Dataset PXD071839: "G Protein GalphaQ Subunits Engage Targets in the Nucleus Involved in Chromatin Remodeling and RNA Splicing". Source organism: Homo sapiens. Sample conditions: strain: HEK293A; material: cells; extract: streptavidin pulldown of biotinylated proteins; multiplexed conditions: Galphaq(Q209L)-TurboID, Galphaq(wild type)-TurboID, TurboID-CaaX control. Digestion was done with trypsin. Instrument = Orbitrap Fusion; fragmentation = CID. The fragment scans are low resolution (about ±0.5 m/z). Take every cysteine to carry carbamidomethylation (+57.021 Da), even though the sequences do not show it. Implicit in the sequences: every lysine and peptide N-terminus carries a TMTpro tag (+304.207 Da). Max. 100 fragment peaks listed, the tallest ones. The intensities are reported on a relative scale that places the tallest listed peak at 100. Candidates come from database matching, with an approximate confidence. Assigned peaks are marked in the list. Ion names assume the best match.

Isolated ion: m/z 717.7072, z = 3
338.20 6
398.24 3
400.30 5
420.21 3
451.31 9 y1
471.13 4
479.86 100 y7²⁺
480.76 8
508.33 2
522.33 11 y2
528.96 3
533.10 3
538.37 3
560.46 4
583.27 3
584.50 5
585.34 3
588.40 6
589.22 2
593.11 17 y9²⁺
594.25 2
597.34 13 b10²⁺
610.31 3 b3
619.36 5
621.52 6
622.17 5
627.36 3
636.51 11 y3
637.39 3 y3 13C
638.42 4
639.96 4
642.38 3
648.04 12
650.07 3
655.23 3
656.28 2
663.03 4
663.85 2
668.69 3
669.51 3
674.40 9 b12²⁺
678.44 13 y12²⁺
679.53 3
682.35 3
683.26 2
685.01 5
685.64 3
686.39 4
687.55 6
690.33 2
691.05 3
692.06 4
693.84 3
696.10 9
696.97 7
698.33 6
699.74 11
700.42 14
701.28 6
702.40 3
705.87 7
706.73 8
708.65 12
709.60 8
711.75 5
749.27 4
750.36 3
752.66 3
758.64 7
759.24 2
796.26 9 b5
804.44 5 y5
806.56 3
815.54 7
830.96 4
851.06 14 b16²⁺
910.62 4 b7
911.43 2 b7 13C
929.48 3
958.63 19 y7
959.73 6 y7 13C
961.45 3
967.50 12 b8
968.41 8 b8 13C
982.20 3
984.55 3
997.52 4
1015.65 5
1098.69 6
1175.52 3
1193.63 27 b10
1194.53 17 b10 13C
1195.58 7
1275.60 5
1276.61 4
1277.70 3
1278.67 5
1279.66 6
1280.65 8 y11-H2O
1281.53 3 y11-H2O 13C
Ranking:
1. SAM(ox)GEGGGPEPGPANAK - 0.99
Chemical formula: C78[13C]14H149N21[15N]4O31S; Calculated monoisotopic mass: 2150.0923 Da; Intensity explained: 48%; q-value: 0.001; Protein's organism: Homo sapiens; Observed mass: 2150.100 Da